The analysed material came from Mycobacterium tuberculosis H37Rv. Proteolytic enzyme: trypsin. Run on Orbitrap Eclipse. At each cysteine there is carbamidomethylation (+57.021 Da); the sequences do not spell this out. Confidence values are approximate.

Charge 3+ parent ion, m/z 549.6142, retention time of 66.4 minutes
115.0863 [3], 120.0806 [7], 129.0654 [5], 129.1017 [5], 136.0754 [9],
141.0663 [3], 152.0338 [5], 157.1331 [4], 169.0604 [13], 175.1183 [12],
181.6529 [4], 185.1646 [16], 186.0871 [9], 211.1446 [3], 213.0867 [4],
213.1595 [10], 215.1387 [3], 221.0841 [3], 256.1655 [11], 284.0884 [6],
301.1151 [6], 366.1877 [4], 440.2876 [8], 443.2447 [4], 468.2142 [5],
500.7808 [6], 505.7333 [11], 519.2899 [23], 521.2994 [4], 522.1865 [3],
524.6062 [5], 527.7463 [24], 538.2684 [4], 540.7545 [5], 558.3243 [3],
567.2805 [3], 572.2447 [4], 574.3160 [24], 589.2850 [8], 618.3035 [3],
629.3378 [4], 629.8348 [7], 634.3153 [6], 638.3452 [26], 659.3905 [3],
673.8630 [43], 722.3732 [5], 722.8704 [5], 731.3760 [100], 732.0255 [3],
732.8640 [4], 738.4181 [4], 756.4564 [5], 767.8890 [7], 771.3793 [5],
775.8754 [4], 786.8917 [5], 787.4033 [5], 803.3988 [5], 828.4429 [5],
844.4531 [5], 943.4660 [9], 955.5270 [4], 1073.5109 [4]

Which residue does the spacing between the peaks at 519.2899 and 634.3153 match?
Peak-to-peak difference 115.0254; matches aspartate (D), residue mass 115.0269.

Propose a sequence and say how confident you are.
GQDAQFRLPDTGVSR (very high)

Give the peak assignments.
y1 175.12, y5 519.29, y6 634.32, y7 731.38, y7++ 366.19, y8 844.45, y9++ 500.78, y10++ 574.32, y11++ 638.35, y12++ 673.86, b2 186.09, b3 301.12, y11-H2O++ 629.34, y11-NH3++ 629.83, y13-H2O++ 722.37, y13-NH3++ 722.87, y14-NH3++ 786.89, b2-NH3 169.06, b3-NH3 284.09, int LP 211.14, int PD 213.09, immonium F 120.08

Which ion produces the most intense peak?
m/z 731.3760, ion y7, the last 7 residues (PDTGVSR), charge 1+.

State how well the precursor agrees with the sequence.
m/z calculated: 549.6130. Resulting error: +2.1 ppm.

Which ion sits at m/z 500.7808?
Ion y9++ is the peak at m/z 500.7808: the last 9 residues (RLPDTGVSR), charge 2+.